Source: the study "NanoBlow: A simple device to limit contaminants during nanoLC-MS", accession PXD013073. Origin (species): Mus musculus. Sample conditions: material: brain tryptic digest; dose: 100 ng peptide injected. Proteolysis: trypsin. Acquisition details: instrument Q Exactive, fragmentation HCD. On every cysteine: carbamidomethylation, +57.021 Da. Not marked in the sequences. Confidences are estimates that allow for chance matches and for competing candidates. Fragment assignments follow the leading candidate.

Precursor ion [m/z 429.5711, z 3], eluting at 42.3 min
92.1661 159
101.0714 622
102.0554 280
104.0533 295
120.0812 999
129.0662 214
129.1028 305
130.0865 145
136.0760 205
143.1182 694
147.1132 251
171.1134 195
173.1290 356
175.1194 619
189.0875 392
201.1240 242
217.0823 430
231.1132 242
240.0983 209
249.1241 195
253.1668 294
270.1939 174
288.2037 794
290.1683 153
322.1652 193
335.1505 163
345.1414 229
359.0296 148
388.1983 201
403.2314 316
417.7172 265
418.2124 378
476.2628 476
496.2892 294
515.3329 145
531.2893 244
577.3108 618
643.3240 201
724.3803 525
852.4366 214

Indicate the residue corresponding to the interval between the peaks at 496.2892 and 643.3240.
A difference of 147.0348 is observed; it matches methionine (M) with oxidation, residue mass 147.0354.

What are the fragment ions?
m/z 175.1194: y1 +R
m/z 288.2037: y2 +L
m/z 403.2314: y3 +D
m/z 531.2893: y4 +Q
m/z 270.1939: b2 +LR
m/z 496.2892: b4 +PE
m/z 643.3240: b5 +M[Oxidation]
m/z 322.1652: b5^2
m/z 253.1668: b2-NH3
m/z 101.0714: immonium Q
m/z 102.0554: immonium E
m/z 104.0533: immonium M

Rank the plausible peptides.
LRPEM[Oxidation]LQDLR (prob. 0.99)

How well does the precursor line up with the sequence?
The error is +7.9 ppm, given a calculated m/z of 429.5677.

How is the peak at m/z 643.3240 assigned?
Peak m/z 643.3240 -> b5: the first 5 residues (LRPEM), charge 1+.